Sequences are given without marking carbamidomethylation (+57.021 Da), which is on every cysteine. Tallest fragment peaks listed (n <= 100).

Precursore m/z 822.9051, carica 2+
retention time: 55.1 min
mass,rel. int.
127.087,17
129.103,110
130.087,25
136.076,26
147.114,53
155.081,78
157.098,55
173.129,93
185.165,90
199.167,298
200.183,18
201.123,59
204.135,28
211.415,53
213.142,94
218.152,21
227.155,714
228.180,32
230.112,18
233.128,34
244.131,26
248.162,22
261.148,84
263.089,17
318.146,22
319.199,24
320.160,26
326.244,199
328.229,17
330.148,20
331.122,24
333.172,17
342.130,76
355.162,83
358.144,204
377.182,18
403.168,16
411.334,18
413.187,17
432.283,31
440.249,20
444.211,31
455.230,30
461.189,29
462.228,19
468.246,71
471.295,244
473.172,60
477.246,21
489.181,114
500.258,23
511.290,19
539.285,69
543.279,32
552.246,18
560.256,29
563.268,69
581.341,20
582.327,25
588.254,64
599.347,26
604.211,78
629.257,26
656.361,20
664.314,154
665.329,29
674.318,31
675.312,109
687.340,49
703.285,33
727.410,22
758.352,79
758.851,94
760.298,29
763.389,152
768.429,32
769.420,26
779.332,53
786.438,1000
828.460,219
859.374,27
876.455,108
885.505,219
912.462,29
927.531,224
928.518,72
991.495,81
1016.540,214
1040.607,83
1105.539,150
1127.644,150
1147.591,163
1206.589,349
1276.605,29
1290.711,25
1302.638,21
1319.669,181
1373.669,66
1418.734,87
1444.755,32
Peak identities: 147.114 [y1], 248.162 [y2], 319.199 [y3], 432.283 [y4], 786.438 [y8], 885.505 [y9], 1016.540 [y10], 1147.591 [y11], 1373.669 [y13], 687.340 [y13²⁺], 157.098 [b2], 629.257 [b6], 760.298 [b7], 859.374 [b8], 130.087 [y1-NH3], 768.429 [y8-H2O], 769.420 [y8-NH3], 500.258 [y10-NH3²⁺], 129.103 [a2], 244.131 [a3], 342.130 [int(DPE)], 355.162 [int(PGAE)], 358.144 [int(PEM)], 468.246 [int(PGAEI)], 473.172 [int(DPEM)], 539.285 [int(PGAEIA)], 588.254 [int(PEMMV)]
Call: GVDPEMMVPGAEIATK (almost certain, 99%)
Chemical formula: C70H117N17O24S2 | Calculated monoisotopic mass: 1643.7899 Da | Error: +3.5 ppm | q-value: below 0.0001 | Protein: Phenylalanine--tRNA ligase beta subunit (pheT, Q57AD9) | Protein positions: 365-380 | Protein's organism: Brucella abortus | Order taken from the database: G1-V2, P4-E5, P9-E12
Likely interfering peptide: ILVITNDIVTTEDAK [z=2] - 218.152 [y2], 326.244 [b3], 563.268 [y5], 664.314 [y6], 763.389 [y7], 991.495 [y9], 1105.539 [y10], 1206.589 [y11], 1319.669 [y12], 1418.734 [y13]

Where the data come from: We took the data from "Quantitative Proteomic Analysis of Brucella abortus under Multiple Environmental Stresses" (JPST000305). The sample under study is from Brucella abortus. Digestion: trypsin. Acquisition was done on Q Exactive.